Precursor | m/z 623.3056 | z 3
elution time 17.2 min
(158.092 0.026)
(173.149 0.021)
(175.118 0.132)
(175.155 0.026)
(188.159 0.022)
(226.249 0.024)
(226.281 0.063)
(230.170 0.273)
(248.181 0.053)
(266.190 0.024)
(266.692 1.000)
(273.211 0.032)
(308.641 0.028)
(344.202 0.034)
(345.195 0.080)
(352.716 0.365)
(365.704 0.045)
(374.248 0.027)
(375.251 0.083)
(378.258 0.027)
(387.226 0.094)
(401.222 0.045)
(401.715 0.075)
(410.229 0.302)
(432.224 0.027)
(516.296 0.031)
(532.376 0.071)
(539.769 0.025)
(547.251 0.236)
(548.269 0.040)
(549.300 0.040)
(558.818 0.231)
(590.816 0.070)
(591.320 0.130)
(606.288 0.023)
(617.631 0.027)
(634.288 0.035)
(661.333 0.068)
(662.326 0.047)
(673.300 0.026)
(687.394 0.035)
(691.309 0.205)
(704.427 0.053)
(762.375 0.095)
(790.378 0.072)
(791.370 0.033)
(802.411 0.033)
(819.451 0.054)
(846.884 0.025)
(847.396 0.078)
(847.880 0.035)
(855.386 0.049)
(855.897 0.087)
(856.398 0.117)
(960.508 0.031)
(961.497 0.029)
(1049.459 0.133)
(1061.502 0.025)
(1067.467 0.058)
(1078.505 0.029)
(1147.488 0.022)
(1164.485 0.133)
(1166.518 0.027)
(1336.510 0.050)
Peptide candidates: {"(+229.16)-DSDSGVGSDN(+0.98)GDK(+229.16)R": "99%"}
Elemental formula: C68[13C]8H124N20[15N]2O32; Calculated monoisotopic mass: 1866.8961 Da; Matched intensity: 66%; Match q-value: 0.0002; From protein: Leucine-rich repeat and calponin homology domain-containing protein 1 (LRCH1, Q9Y2L9); Location: 320-333; Organism: Homo sapiens; Observed mass: 1866.895 Da
Peak annotations: 175.118 [y1 +R] | 532.376 [y2 +K(+229.16)] | 266.692 [y2++] | 704.427 [y4 +GD] | 352.716 [y4++] | 819.451 [y5 +N(+0.98)] | 410.229 [y5++] | 539.769 [y8++ +GSD] | 661.333 [y11++ +SGV] | 345.195 [b1 +(+229.16)-D] | 432.224 [b2 +S] | 547.251 [b3 +D] | 634.288 [b4 +S] | 691.309 [b5 +G] | 790.378 [b6 +V] | 847.396 [b7 +G] | 1049.459 [b9 +SD] | 1164.485 [b10 +N(+0.98)] | 158.092 [y1-NH3] | 687.394 [y4-NH3] | 344.202 [y4-NH3++] | 401.222 [y5-H2O++] | 401.715 [y5-NH3++] | 1061.502 [y8-NH3] | 673.300 [b5-H2O] | 606.288 [a4] | 617.631 [precursor-NH3+++] | 230.170 [intact tag]

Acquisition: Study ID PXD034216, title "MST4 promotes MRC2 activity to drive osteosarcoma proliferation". This sample is of Homo sapiens origin. The proteins underwent trypsin digestion. Spectra were acquired by HCD fragmentation; the instrument was Orbitrap Fusion.